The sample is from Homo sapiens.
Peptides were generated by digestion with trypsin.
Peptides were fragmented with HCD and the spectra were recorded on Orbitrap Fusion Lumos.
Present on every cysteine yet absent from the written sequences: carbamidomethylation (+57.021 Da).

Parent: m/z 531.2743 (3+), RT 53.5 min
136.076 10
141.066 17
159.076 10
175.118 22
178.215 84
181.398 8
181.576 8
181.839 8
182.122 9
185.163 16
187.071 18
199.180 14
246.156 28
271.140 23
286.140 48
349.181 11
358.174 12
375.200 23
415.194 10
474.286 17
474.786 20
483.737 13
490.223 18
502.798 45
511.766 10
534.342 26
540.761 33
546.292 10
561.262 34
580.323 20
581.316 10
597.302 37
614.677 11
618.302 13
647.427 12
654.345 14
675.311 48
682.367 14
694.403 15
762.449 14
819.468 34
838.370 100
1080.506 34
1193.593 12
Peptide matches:
1. ADVILK(+114.04)YNADEAR [0.99]
Formula: C68H110N20O24
Calculated monoisotopic mass: 1590.8002 Da
Precursor mass error: +0.6 ppm
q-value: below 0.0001
Observed mass: 1590.801 Da
Peak identities: 175.118: y1; 246.156: y2; 375.200: y3; 490.223: y4; 561.262: y5; 675.311: y6; 838.370: y7; 1080.506: y8; 540.761: y8++; 1193.593: y9; 597.302: y9++; 187.071: b2; 286.140: b3; 358.174: y3-NH3; 159.076: a2; 136.076: imm Y